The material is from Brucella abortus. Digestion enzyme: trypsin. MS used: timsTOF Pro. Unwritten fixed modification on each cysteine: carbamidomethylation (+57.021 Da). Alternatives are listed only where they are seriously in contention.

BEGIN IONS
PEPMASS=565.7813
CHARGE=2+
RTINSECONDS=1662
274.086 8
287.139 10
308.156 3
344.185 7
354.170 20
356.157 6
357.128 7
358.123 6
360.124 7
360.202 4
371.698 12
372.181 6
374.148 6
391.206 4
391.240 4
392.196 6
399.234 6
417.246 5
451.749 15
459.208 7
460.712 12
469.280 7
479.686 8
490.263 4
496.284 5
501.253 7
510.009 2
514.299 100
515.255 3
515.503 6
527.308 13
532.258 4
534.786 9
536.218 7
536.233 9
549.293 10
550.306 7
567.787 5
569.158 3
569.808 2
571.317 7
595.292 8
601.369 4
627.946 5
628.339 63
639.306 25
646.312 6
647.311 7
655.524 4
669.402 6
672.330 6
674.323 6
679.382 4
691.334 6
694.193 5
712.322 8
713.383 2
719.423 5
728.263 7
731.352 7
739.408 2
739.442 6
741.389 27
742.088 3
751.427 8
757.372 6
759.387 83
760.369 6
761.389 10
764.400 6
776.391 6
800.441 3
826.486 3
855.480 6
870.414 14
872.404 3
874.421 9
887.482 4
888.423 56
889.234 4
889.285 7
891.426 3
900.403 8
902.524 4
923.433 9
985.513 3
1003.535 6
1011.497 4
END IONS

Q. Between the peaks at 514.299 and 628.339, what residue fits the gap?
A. The residue mass of asparagine (N) is 114.043, which matches the gap of 114.040.

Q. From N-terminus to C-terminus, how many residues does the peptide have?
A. Number of residues: 9.

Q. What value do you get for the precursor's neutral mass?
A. A neutral mass of 1129.548 Da follows from (m/z − 1.00728) × 2.

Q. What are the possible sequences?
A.
1) ELEMNPELR (secure)

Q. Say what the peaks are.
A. 417.246 y3; 514.299 y4; 628.339 y5; 759.387 y6; 888.423 y7; 501.253 y8^2; 372.181 b3; 399.234 y3-18; 496.284 y4-18; 870.414 y7-18; 354.170 b3-18; 344.185 a3

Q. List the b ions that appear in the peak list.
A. b3.

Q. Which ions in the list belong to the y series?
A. y3, y4, y5, y6, y7 and y8.

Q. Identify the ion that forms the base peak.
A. Peak m/z 514.299 -> y4: the last 4 residues (PELR), charge 1+.

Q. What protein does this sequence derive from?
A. DUF2093 domain-containing protein (BruAb2_0213, Q579M8), residues 65 to 73.